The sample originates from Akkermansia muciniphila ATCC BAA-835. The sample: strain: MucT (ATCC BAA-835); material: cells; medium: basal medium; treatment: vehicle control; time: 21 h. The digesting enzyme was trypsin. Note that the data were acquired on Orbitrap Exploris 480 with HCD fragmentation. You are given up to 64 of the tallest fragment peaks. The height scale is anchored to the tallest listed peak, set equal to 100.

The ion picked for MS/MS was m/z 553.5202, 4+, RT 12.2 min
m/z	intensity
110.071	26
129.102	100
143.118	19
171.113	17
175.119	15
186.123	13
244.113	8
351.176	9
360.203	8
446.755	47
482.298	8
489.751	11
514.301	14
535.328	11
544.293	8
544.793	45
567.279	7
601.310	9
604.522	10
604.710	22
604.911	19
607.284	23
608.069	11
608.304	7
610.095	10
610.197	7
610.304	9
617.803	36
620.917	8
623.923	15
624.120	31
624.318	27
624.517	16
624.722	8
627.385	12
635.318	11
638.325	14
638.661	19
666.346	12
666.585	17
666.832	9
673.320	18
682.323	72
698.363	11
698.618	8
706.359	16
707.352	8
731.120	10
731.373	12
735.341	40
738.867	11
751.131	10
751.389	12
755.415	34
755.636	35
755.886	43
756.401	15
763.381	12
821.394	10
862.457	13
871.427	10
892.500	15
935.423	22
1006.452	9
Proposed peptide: ARTYDQIETTRQC(+71.04)QEAAR 35%
Neutral mass: 2210.052 Da
Peak labels: 175.119 y1, 567.279 y9²⁺, 607.284 b5, 617.803 y10²⁺, 673.320 y11-H2O²⁺, 682.323 y11²⁺, 707.352 a6, 735.341 b6, 738.867 y12²⁺